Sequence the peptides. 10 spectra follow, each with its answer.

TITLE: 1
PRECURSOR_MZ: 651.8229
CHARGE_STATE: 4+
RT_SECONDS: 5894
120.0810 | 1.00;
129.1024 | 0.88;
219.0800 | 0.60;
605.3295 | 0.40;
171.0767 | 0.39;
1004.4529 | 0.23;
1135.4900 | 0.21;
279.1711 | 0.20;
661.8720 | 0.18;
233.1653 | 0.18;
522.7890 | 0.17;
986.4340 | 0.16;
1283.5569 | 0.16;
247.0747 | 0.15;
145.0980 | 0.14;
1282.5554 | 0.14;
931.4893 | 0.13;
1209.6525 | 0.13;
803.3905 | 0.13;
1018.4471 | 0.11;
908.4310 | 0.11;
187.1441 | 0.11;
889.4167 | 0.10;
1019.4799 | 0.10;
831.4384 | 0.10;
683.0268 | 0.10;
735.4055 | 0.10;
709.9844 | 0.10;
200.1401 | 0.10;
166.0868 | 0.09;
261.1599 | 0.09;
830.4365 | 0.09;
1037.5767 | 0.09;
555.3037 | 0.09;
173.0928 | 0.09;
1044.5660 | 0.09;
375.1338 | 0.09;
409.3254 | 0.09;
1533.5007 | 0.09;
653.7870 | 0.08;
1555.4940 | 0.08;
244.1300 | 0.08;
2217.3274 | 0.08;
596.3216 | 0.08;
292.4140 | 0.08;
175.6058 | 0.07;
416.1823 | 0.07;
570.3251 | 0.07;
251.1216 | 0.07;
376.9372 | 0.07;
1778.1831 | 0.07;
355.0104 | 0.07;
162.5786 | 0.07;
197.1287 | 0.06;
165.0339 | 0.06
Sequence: DMQLSRDGTMFITASKDQTAKLF
How sure: probable, 90%
Modified residues: none | Molecular formula: C112H182N30O37S2 | Bonds covered: 8 of 22 | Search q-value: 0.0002
What each peak is:
120.0810 Imm-F
145.0980 internal-TA-CO
166.0868 y1
173.0928 internal-TA
200.1401 internal-AK
219.0800 a2
244.1300 internal-KD
247.0747 b2
261.1599 y2-H2O
279.1711 y2
375.1338 b3
416.1823 internal-DQTA
596.3216 y11-H2O++
605.3295 y11++
661.8720 y12++
735.4055 y13++
986.4340 b9-H2O
1004.4529 b9
1135.4900 b10
1209.6525 y11
1282.5554 b11
1283.5569 b11 isotope

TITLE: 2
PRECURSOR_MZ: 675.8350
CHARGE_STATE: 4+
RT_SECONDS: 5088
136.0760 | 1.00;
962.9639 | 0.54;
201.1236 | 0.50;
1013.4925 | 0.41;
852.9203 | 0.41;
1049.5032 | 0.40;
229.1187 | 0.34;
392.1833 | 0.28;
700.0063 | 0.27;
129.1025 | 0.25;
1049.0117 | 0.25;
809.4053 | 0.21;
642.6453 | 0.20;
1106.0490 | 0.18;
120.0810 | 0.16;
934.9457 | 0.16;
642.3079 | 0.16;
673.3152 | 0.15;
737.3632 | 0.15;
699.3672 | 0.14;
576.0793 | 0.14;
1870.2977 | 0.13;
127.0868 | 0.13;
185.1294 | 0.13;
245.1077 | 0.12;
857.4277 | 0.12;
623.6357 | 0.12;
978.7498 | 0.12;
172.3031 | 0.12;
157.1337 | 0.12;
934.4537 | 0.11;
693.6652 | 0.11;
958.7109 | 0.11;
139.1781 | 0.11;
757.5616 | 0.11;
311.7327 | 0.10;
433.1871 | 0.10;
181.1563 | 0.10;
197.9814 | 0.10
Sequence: DLYVLATGYSGQLRNKGPNMMRES
How sure: probable, 90%
Modified residues: none | Molecular formula: C115H186N34O37S2 | Bonds covered: 10 of 23 | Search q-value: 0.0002
What each peak is:
136.0760 Imm-Y
157.1337 internal-LA-CO
185.1294 internal-LA
201.1236 a2
229.1187 b2
392.1833 b3
642.3079 y17+++
642.6453 y17+++ isotope
737.3632 y20+++
809.4053 y14++
852.9203 y15++
934.4537 y16++
962.9639 y17++
1013.4925 y18++
1049.0117 y19++
1049.5032 y9

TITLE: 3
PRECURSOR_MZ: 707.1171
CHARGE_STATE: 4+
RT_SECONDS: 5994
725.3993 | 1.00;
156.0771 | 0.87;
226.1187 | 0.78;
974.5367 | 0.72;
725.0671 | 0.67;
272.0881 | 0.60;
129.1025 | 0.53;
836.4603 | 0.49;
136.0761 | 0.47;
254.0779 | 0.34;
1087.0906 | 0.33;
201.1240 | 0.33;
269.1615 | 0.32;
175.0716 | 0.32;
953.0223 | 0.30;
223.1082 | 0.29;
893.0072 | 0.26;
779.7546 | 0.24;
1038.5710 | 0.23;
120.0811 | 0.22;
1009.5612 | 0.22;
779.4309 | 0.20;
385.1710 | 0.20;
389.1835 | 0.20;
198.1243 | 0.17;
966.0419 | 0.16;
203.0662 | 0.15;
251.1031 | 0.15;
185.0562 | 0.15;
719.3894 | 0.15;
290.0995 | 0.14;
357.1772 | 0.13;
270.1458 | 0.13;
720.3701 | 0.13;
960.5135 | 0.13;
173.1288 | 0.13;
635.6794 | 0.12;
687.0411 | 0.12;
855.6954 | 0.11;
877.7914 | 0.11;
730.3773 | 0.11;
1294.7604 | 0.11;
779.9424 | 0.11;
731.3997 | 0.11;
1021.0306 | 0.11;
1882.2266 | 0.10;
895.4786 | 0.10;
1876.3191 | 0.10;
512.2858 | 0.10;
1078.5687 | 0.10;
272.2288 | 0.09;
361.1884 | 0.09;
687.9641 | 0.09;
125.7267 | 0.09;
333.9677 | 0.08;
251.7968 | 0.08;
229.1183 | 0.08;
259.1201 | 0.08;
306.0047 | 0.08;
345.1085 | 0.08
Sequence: DSSLSYPQYLNTVRLQITYAKDIH
How sure: confident, 99%
Modified residues: none | Molecular formula: C127H197N33O40 | Bonds covered: 12 of 23 | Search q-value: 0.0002
What each peak is:
136.0761 Imm-Y
156.0771 y1
173.1288 internal-SL-CO
175.0716 a2
185.0562 b2-H2O
198.1243 internal-PQ-CO
201.1240 internal-SL
203.0662 b2
223.1082 internal-SY-CO
226.1187 internal-PQ
229.1183 internal-DI
251.1031 internal-SY
269.1615 y2
272.0881 b3-H2O
290.0995 b3
385.1710 b4-H2O
389.1835 internal-YPQ
512.2858 y4
725.0671 y18+++
725.3993 y18+++ isotope
779.4309 y13++
836.4603 y14++
893.0072 y15++
960.5135 y8
974.5367 y16++
1038.5710 y17++
1078.5687 y18-NH3++
1087.0906 y18++

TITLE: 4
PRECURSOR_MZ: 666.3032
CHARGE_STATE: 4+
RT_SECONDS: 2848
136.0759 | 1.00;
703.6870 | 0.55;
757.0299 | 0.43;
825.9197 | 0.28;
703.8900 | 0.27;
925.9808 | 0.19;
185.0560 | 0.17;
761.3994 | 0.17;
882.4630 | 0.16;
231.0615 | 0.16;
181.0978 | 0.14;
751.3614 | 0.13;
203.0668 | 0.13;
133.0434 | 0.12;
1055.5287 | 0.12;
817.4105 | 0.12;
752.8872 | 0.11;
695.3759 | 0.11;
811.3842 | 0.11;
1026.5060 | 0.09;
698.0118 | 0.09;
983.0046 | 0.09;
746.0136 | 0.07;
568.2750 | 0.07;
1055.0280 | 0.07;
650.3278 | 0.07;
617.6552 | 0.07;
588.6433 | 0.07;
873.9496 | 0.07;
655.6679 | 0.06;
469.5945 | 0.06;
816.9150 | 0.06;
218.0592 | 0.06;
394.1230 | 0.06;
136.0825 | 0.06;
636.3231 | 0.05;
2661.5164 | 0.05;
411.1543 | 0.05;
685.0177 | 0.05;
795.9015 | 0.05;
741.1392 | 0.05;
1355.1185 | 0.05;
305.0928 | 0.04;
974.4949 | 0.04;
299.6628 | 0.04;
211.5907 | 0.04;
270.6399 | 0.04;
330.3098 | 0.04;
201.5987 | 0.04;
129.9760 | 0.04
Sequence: DDYC(cam)GSNSLEDAGENTKRRRTAF
How sure: probable, 90%
Modified residues: carbamidomethylation on C4 | Molecular formula: C107H168N36O42S | Bonds covered: 9 of 22 | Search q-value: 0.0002
What each peak is:
133.0434 Imm-C(cam)
136.0759 Imm-Y
203.0668 a2
218.0592 internal-C(cam)G
231.0615 b2
305.0928 internal-C(cam)GS
394.1230 b3
469.5945 y12+++
588.6433 y15+++
617.6552 y16+++
655.6679 y17+++
695.3759 y12-NH3++
703.6870 y19+++
703.8900 y12++
752.8872 y13-NH3++
757.0299 y20+++
761.3994 y13++
811.3842 y21+++
816.9150 y14-H2O++
817.4105 y14-NH3++
825.9197 y14++
873.9496 y15-NH3++
882.4630 y15++
925.9808 y16++
974.4949 y17-NH3++
983.0046 y17++
1055.0280 y19++
1055.5287 y19++ isotope

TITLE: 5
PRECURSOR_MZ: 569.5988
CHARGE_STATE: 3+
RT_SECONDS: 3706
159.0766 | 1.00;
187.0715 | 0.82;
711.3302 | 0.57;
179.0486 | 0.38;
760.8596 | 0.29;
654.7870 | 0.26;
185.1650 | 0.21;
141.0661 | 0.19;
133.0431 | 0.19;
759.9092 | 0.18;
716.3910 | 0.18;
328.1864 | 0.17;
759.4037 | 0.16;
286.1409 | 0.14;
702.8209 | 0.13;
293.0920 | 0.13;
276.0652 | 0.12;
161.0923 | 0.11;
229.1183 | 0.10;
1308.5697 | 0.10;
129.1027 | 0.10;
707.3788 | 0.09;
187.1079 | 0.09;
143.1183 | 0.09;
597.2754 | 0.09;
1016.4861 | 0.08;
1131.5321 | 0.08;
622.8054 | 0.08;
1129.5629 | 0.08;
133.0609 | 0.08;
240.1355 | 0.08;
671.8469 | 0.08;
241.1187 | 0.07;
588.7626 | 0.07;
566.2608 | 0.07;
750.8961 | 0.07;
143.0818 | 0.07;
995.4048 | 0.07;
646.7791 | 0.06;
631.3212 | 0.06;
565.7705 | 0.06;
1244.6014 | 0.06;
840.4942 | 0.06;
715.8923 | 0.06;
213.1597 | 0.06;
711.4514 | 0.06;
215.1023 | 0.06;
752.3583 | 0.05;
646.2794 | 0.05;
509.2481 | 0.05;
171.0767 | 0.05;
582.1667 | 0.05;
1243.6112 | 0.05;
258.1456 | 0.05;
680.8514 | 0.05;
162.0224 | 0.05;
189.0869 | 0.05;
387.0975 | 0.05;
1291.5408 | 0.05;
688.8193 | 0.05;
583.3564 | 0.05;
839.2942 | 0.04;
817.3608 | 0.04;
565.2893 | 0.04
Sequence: DAVLDVVRKEC(cam)ENC(cam)
How sure: confident, 99%
Modified residues: carbamidomethylation on C11 and carbamidomethylation on C14 | Molecular formula: C68H115N21O26S2 | Bonds covered: 8 of 13 | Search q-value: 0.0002
What each peak is:
133.0431 Imm-C(cam)
159.0766 a2
179.0486 y1
185.1650 internal-VL-CO
187.0715 b2
187.1079 internal-DV-CO
213.1597 internal-VL
215.1023 internal-DV
229.1183 internal-LD
258.1456 a3
276.0652 y2-NH3
286.1409 b3
293.0920 y2
328.1864 internal-VLD
582.1667 y4
588.7626 y9-NH3++
597.2754 y9++
646.2794 y10-NH3++
646.7791 y10-NH3++ isotope
654.7870 y10++
702.8209 y11-NH3++
711.3302 y11++
752.3583 y12-NH3++
760.8596 y12++
995.4048 y7
1291.5408 y10-NH3
1308.5697 y10

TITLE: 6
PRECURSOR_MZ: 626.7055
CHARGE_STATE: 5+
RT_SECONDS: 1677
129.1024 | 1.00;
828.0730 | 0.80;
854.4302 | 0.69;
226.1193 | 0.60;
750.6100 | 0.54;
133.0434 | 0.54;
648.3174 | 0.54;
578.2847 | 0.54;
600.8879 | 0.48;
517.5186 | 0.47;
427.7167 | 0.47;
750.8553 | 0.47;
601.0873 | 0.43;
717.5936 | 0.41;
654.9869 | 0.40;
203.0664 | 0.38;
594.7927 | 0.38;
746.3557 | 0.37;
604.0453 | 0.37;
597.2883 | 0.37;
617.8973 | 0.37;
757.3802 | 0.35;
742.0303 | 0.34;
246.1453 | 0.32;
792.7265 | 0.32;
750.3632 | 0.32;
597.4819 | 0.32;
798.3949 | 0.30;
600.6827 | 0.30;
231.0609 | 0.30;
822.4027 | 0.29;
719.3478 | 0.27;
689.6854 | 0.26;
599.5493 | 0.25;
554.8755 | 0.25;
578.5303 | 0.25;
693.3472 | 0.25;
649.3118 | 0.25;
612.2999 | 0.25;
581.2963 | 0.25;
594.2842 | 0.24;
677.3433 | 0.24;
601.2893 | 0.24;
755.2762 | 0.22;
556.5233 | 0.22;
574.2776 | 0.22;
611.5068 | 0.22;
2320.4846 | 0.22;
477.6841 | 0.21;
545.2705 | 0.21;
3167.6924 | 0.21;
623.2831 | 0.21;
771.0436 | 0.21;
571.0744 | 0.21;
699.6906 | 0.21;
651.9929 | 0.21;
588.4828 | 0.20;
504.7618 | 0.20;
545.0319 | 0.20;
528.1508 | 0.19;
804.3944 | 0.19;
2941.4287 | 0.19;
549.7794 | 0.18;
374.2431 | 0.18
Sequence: DDC(cam)HVQVSKKRTTC(cam)KHIESTAC(cam)NKNI
How sure: probable, 90%
Modified residues: carbamidomethylation on C3, carbamidomethylation on C14 and carbamidomethylation on C22 | Molecular formula: C126H213N43O44S3 | Bonds covered: 8 of 25 | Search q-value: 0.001
What each peak is:
133.0434 Imm-C(cam)
203.0664 a2
231.0609 b2
246.1453 y2
374.2431 y3
528.1508 b4
648.3174 y5
677.3433 b11++
719.3478 y6
755.2762 b6
804.3944 b20+++
828.0730 b21+++

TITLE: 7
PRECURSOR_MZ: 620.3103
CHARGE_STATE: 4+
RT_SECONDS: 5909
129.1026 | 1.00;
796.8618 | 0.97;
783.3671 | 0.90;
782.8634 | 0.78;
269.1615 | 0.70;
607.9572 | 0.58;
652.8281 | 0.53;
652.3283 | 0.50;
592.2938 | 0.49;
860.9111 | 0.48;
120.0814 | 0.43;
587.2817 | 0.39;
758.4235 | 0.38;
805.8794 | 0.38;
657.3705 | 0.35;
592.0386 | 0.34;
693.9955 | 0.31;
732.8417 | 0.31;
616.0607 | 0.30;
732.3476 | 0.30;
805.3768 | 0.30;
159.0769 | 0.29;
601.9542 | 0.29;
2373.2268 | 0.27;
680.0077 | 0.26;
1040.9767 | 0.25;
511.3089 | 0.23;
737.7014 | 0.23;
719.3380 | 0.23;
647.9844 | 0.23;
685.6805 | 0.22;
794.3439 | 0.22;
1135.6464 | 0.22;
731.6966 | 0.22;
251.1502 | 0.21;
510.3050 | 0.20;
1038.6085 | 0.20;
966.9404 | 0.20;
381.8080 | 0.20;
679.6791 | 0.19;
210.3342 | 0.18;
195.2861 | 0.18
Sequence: DASDFRRQVVEC(cam)EKTFIQHL
How sure: probable, 90%
Modified residues: carbamidomethylation on C12 | Molecular formula: C107H168N32O34S | Bonds covered: 8 of 19 | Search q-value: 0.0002
What each peak is:
120.0814 Imm-F
159.0769 a2
251.1502 y2-H2O
269.1615 y2
510.3050 y4
607.9572 b15+++
616.0607 precursor-NH3++++
652.3283 b11++
652.8281 y10++
657.3705 y5
732.3476 b12++
758.4235 y6
796.8618 b13++
860.9111 b14++

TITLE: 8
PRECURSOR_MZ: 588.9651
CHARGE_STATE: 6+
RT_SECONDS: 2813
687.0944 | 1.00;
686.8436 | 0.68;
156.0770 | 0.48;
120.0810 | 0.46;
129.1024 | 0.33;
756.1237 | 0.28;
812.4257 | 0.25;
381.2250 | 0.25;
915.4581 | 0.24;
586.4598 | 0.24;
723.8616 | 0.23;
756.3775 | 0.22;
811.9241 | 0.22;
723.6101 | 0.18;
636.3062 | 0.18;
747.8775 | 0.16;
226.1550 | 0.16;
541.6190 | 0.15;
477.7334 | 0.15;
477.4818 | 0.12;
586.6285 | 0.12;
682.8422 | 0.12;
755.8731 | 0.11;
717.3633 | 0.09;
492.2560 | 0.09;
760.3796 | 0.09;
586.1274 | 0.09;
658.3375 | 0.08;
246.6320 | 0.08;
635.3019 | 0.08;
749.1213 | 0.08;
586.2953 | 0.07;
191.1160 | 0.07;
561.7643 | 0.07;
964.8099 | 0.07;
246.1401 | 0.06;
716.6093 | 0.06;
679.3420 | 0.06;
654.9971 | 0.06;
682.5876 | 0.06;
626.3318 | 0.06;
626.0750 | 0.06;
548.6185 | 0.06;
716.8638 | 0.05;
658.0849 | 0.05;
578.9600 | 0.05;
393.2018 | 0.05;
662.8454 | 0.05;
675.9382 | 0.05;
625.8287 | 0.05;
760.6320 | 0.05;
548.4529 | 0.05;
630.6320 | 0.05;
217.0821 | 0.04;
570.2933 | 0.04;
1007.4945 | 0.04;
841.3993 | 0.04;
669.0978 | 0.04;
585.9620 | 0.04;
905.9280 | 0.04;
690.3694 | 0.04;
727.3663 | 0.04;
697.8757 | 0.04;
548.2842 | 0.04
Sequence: DEWRPAERQTPKKPQDNLRPEGDFEQPKH
How sure: probable, 90%
Modified residues: none | Molecular formula: C153H234N48O49 | Bonds covered: 10 of 28 | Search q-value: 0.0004
What each peak is:
120.0810 Imm-F
156.0770 y1
191.1160 y3++
217.0821 a2
246.6320 y4-NH3++
381.2250 y3
393.2018 y6++
492.2560 y4-NH3
541.6190 b13+++
548.2842 y27^6
548.4529 y27^6 isotope
548.6185 y27^6 2nd isotope
585.9620 precursor-H2O^6
586.1274 precursor-NH3^6
586.2953 precursor-NH3^6 isotope
586.4598 precursor-NH3^6 2nd isotope
586.6285 precursor-NH3^6 3rd isotope
635.3019 b10++
636.3062 y16+++
654.9971 b16+++
747.8775 b12++
811.9241 b13++
812.4257 b13++ isotope
841.3993 y14++
915.4581 b23+++
1007.4945 b25+++

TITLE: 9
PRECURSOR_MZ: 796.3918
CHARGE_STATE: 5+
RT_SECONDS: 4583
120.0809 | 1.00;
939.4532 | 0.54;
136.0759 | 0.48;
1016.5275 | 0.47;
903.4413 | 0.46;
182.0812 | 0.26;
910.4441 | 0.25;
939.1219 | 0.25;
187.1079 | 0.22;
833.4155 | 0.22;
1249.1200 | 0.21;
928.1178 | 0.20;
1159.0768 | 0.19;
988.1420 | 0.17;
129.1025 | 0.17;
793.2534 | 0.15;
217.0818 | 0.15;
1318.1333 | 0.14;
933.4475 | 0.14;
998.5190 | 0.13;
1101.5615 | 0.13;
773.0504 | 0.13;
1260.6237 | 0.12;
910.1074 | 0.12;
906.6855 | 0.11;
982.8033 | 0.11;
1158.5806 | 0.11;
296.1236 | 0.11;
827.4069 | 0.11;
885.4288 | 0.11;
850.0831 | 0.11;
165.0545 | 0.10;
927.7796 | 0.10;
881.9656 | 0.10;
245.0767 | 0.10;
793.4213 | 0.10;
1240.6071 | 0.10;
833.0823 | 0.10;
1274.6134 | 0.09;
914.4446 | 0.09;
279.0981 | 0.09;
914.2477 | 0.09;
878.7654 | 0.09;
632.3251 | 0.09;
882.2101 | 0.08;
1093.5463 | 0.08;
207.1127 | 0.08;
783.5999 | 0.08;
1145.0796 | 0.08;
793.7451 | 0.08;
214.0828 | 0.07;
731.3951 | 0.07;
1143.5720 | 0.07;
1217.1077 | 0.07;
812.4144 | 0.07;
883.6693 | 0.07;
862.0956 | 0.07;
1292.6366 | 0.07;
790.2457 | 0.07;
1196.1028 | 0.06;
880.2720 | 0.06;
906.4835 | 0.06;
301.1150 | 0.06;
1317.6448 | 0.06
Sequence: DTSKTVVDGLFSGSSPNTSLNKSRTLSERSNTSVENY
How sure: probable, 90%
Modified residues: none | Molecular formula: C165H269N49O65 | Bonds covered: 12 of 36 | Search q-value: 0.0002
What each peak is:
120.0809 Imm-F
136.0759 Imm-Y
182.0812 y1
187.1079 internal-SV
217.0818 b2
279.0981 y2-NH3
296.1236 y2
632.3251 b6
731.3951 b7
833.0823 y22+++
833.4155 y22+++ isotope
862.0956 y23+++
885.4288 b9-H2O
903.4413 b9
910.1074 y25+++
910.4441 y25+++ isotope
939.1219 y26+++
939.4532 y26+++ isotope
988.1420 y27+++
998.5190 b10-H2O
1016.5275 b10
1143.5720 y20++
1240.6071 y22-NH3++
1249.1200 y22++
1292.6366 y23++

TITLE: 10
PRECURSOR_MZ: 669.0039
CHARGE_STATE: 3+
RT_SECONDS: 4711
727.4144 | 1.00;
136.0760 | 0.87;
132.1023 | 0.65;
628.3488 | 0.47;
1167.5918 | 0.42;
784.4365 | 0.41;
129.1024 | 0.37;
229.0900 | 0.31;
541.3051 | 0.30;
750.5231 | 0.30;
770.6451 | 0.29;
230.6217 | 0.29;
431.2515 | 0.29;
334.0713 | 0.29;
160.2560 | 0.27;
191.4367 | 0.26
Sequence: DVSRAVVGPDGNVSSNYGVI
How sure: probable, 90%
Modified residues: none | Molecular formula: C85H137N25O31 | Bonds covered: 5 of 19 | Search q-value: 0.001
What each peak is:
132.1023 y1
136.0760 Imm-Y
628.3488 b6
727.4144 b7
784.4365 b8
1167.5918 b12

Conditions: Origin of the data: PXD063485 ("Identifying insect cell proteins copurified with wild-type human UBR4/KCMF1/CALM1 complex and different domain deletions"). Species: Trichoplusia ni. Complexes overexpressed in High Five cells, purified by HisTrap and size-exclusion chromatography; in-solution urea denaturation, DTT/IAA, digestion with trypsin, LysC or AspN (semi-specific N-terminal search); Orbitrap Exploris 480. Conditions of this sample: strain: High Five cells; material: purified recombinant human UBR4/KCMF1/CALM1 complex with copurified insect proteins; extract: HisTrap affinity and size-exclusion purification. The protein sample was treated with Asp-N for digestion. Instrument: Orbitrap Exploris 480 (fragmentation by HCD).